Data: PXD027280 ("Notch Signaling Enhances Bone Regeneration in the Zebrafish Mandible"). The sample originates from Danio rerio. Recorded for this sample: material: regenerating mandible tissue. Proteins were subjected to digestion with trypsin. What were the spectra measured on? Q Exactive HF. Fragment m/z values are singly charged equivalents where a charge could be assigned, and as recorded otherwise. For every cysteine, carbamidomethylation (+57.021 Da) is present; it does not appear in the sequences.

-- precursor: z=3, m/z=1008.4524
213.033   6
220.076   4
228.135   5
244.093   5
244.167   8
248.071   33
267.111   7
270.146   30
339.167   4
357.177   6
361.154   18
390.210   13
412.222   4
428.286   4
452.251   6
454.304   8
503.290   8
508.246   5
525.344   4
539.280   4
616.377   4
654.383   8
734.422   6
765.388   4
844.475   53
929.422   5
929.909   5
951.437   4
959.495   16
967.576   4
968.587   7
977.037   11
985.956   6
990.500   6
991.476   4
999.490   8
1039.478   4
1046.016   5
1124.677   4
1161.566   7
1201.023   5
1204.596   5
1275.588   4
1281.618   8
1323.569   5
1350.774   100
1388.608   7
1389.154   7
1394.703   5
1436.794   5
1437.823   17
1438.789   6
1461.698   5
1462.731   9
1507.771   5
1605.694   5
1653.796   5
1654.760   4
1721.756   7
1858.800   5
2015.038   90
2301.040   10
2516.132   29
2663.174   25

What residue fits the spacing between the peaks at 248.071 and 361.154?
Taking the difference yields 113.083, in agreement with leucine or isoleucine (L/I), residue mass 113.084.

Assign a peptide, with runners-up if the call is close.
SCLFDTTIDIHDSDQNSDDPMLLSQR
Estimated confidence: 99%
Next best: nothing close

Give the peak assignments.
y7 (844.475), b2 (248.071), y22 (2516.132), y23 (2663.174), b3 (361.154), y8 (959.495), y3 (390.210), y4 (503.290), y10 (1161.566), y17++ (985.956), y16++ (929.422), y23-NH3++ (1323.569), y14 (1605.694), y5 (616.377), y11 (1275.588), a2 (220.076)

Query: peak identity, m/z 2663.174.
m/z 2663.174: y23, the last 23 residues (FDTTIDIHDSDQNSDDPMLLSQR), charge 1+.

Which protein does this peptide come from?
Complement C5 (c5, E7FCV2), residues 1395 to 1420.

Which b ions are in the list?
b2 and b3.